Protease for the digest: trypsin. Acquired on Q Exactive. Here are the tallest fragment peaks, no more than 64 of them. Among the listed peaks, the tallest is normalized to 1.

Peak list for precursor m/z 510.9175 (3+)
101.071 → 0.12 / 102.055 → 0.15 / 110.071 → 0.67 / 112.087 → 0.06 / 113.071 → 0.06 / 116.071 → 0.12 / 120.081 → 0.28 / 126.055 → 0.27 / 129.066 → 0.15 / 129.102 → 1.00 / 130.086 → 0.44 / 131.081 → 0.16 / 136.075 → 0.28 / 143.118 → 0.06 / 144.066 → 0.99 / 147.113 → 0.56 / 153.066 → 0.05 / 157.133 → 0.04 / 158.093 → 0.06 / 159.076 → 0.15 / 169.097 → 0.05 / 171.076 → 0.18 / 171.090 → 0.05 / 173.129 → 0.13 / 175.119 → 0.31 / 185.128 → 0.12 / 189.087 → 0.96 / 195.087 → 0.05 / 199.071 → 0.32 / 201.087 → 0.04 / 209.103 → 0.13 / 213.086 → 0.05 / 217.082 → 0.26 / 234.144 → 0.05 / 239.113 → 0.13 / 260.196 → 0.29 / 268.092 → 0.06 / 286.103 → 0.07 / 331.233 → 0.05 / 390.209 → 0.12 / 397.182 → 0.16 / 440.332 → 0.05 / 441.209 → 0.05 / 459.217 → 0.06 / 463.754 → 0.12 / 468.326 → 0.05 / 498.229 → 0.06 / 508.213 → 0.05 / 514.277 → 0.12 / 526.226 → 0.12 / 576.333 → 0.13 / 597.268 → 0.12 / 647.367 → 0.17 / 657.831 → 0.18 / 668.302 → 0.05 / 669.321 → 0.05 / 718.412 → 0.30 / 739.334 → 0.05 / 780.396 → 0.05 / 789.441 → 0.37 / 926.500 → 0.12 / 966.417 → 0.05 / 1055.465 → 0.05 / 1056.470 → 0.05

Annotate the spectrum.
mz,ion
129.10,y1-H2O
189.09,a2
110.07,H immonium
147.11,y1
130.09,y1-NH3
789.44,y9
199.07,b2-H2O
718.41,y8
260.20,y2
217.08,b2
657.83,y14^2+
647.37,y7
131.08,int SA-CO
159.08,int SA
102.06,E immonium
209.10,int HA
576.33,y6
239.11,int TH
514.28,y11^2+
463.75,y10^2+
185.13,int AL
926.50,y10
286.10,b3-H2O
331.23,y3
201.09,int AE
157.13,int AL-CO

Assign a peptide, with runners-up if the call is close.
DTSAETHAAASSAALK - 0.99

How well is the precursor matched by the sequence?
The calculated m/z comes out at 510.9180, for an error of -1.0 ppm.

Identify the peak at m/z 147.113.
The peak at m/z 147.113 is y1: the last residue (K), charge 1+.

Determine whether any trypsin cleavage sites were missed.
No missed sites.

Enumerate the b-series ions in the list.
b2.